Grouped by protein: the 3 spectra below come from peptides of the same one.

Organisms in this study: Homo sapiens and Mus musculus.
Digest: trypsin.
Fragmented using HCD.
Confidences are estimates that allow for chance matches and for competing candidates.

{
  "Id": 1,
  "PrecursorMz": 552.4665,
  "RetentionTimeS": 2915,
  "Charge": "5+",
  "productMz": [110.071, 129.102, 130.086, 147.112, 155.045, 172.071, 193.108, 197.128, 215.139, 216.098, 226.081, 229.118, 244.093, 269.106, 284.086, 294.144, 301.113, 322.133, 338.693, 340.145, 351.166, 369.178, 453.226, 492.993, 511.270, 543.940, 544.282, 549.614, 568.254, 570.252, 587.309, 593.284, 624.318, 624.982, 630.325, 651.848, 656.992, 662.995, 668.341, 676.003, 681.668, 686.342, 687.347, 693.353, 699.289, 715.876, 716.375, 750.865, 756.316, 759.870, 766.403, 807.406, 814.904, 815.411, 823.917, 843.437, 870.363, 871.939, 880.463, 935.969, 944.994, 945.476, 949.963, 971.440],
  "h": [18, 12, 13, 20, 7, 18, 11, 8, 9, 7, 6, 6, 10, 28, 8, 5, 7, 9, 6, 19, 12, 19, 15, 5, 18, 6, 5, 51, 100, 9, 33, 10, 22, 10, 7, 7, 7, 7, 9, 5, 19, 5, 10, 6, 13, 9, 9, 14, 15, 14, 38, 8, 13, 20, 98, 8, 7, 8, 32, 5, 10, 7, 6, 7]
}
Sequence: HMALDMGNEIDTQNRQIDRIMEK (0.99)
Peak labels: 147.112: y1, 338.693: y5++, 651.848: y10++, 715.876: y11++, 766.403: y12++, 511.270: y12+++, 823.917: y13++, 549.614: y13+++, 880.463: y14++, 587.309: y14+++, 944.994: y15++, 630.325: y15+++, 668.341: y16+++, 687.347: y17+++, 269.106: b2, 340.145: b3, 453.226: b4, 568.254: b5, 699.289: b6, 756.316: b7, 870.363: b8, 129.102: y1-H2O, 130.086: y1-NH3, 814.904: y13-H2O++, 815.411: y13-NH3++, 871.939: y14-NH3++, 935.969: y15-H2O++, 322.133: b3-H2O, 172.071: internal-GN, 216.098: internal-NE-CO, 226.081: internal-NE-H2O, 229.118: internal-LD, 244.093: internal-NE, 301.113: internal-GNE, 110.071: Imm-H, 716.375: y11++ iso1

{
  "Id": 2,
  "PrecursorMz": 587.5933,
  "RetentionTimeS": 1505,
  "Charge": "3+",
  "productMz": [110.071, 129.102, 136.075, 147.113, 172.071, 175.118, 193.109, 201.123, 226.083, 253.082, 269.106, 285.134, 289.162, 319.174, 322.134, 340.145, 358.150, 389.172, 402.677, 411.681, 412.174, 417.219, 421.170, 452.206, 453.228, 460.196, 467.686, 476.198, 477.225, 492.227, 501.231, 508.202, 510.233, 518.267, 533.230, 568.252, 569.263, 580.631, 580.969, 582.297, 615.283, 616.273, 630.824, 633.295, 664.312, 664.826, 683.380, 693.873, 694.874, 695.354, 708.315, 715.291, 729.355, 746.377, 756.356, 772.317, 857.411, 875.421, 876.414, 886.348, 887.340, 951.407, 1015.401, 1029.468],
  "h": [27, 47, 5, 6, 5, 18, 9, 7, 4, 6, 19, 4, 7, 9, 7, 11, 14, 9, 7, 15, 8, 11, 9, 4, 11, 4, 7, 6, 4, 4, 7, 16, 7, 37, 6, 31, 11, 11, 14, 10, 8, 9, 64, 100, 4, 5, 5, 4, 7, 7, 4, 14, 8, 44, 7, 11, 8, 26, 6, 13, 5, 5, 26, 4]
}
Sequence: HMALDM[Oxidation]GNEIDTQNR (0.99)
Peak labels: 175.118: y1, 289.162: y2, 417.219: y3, 518.267: y4, 633.295: y5, 746.377: y6, 875.421: y7, 269.106: b2, 340.145: b3, 453.228: b4, 568.252: b5, 715.291: b6, 358.150: b6++, 772.317: b7, 886.348: b8, 1015.401: b9, 508.202: b9++, 615.283: y5-H2O, 616.273: y5-NH3, 729.355: y6-NH3, 857.411: y7-H2O, 1029.468: y9-NH3, 322.134: b3-H2O, 708.315: b7-CH4SO, 172.071: internal-GN, 110.071: Imm-H

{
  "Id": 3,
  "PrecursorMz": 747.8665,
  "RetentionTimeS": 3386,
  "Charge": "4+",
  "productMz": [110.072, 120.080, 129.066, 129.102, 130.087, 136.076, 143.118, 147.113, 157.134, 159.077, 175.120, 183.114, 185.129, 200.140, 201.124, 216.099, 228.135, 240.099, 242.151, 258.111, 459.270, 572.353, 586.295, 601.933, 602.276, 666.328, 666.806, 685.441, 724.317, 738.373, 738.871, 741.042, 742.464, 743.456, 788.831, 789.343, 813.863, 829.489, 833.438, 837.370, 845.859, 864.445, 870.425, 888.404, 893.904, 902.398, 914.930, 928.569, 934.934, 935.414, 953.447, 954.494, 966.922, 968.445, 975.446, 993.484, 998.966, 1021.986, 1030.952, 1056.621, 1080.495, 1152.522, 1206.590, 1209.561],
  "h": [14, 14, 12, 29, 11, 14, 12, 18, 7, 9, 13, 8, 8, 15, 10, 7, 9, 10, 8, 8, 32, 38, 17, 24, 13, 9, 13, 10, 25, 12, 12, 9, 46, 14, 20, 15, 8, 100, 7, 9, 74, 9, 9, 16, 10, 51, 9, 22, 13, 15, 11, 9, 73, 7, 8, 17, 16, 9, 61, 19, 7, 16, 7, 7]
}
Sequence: RVTNDARENEM[Oxidation]DENLEQVSGIIGNLR (0.99)
Peak labels: 175.120: y1, 459.270: y4, 572.353: y5, 685.441: y6, 742.464: y7, 829.489: y8, 928.569: y9, 1056.621: y10, 586.295: b5, 666.806: b11++, 724.317: b12++, 788.831: b13++, 845.859: b14++, 902.398: b15++, 601.933: b15+++, 966.922: b16++, 1030.952: b17++, 1080.495: b18++, 1152.522: b20++, 120.080: b2-NH3++, 893.904: b15-NH3++, 183.114: internal-VT-H2O, 200.140: internal-NL-CO, 201.124: internal-VT, 216.099: internal-TN, 228.135: internal-NL, 240.099: internal-EQ-H2O, 258.111: internal-EQ

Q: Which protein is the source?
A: Synaptosomal-associated protein 25 (SNAP25, P60880, Homo sapiens).

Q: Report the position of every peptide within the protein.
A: RVTNDARENEMDENLEQVSGIIGNLR (136-161), HMALDMGNEIDTQNR (162-176), HMALDMGNEIDTQNRQIDRIMEK (162-184).

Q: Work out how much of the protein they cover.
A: They cover 49 of 206 residues (24%).